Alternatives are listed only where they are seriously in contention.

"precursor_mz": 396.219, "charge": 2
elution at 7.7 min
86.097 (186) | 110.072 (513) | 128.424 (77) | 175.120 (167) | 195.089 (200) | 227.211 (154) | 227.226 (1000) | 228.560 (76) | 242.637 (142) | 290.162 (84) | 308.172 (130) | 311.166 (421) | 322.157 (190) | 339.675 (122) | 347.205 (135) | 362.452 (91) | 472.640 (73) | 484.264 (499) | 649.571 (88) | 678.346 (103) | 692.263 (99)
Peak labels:
| m/z | ion |
|---|---|
| 175.12 | y1 +R |
| 347.21 | y3 +TA |
| 484.26 | y4 +H |
| 242.64 | y4(2+) |
| 311.17 | y5(2+) +H |
| 678.35 | y6 +G |
| 339.68 | y6(2+) |
| 308.17 | b3 +IGH |
| 290.16 | b3-H2O |
| 195.09 | GH internal |
| 86.10 | immonium L/I |
| 110.07 | immonium H |
Peptide call: IGHHTAR
Conf.: 99%
Other candidates: nothing close
Molecular formula: C33H54N14O9
Theoretical neutral mass: 790.4198 Da
Bonds covered: 5 of 6
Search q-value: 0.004
Specificity: one end was not made by the enzyme

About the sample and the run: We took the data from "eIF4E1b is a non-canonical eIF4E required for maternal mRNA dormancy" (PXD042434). The sample derives from Danio rerio. Protease used: trypsin. The technique used to fragment the peptides was HCD.